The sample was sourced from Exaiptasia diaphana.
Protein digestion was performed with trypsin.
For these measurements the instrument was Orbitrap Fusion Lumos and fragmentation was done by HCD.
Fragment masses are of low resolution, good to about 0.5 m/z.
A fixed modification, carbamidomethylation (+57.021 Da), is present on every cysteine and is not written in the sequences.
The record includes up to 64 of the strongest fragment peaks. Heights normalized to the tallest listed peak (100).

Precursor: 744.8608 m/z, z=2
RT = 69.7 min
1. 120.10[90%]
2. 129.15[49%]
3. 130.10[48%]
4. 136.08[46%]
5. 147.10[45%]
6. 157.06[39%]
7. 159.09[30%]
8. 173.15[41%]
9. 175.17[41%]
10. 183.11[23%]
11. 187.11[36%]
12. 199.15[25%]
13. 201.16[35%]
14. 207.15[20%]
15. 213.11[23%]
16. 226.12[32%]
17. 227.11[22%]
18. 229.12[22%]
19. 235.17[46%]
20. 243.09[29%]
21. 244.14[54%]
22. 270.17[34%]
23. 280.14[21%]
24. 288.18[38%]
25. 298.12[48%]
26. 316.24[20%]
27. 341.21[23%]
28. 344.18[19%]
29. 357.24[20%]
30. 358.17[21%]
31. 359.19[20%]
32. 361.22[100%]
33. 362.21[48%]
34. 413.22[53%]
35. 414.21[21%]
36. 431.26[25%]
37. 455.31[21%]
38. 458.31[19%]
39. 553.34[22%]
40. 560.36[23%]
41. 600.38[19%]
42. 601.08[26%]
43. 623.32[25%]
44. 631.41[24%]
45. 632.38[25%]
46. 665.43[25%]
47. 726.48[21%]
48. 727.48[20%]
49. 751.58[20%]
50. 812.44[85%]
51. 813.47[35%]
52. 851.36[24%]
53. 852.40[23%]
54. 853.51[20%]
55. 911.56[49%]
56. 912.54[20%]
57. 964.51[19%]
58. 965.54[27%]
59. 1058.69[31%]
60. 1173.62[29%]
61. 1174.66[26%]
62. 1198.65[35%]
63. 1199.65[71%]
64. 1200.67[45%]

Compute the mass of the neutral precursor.
Evaluating 2 × (m/z − 1.00728) gives 1487.707 Da.

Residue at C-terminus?
The residue is lysine (K).

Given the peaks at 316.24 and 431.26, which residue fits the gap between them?
The separation is 115.02, consistent with aspartate (D) at residue mass 115.03.

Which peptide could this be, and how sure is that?
EWDFVFNQYLK [99%]

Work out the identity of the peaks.
imm. F 120.10, y1-H2O 129.15, imm. Y 136.08, y1 147.10, imm. W 159.09, y2-NH3 243.09, a2 288.18, b2-H2O 298.12, b2 316.24, b3-H2O 413.22, b3 431.26, b4-H2O 560.36, y5 665.43, y6 812.44, y6 isotope 813.47, y7 911.56, y7 isotope 912.54, y8 1058.69, y9 1173.62, y9 isotope 1174.66

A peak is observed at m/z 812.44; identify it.
The peak at m/z 812.44 belongs to y6, i.e. the last 6 residues (FNQYLK), charge 1+.

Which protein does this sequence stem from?
Aminopeptidase (A0A913XCV6), residues 807 to 817; number of other genes with the same peptide: 1.

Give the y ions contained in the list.
y1, y5, y6, y7, y8 and y9.